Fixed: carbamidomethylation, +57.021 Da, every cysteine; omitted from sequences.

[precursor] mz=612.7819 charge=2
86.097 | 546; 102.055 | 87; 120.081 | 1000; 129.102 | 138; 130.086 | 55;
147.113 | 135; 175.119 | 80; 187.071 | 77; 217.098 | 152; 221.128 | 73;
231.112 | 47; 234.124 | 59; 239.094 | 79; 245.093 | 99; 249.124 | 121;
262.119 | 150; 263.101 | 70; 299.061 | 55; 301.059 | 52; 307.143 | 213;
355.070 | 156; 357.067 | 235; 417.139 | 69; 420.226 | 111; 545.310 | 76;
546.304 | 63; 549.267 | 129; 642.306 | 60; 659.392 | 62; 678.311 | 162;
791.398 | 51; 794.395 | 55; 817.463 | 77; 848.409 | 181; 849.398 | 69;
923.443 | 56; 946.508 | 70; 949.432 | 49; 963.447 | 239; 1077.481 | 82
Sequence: FNDGLEELCK
Confidence: high
Error: +0.0 ppm; Share of listed intensity explained: 66%; Protein match: Exocyst complex component 7 (EXOC7, Q9UPT5); Residues: 659-668; Taxon: Homo sapiens; Measured neutral mass: 1223.549 Da; Order not fixed by the main ion series: none
Ion assignments:
* 86.097 = imm L/I
* 102.055 = imm E
* 120.081 = imm F
* 129.102 = y1-H2O
* 130.086 = y1-NH3
* 147.113 = y1
* 234.124 = a2
* 245.093 = b2-NH3
* 262.119 = b2
* 307.143 = y2
* 417.139 = b4-NH3
* 420.226 = y3
* 549.267 = y4
* 678.311 = y5
* 791.398 = y6
* 848.409 = y7
* 963.447 = y8
* 1077.481 = y9

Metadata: The origin of the sample is Homo sapiens. The sample: run type: fraction series; strain: Hep3B; material: cells; health: hepatocellular carcinoma; method: Q Exactive, data-dependent LC-MS/MS; fraction: fraction 22. The peptide ions were fragmented by HCD.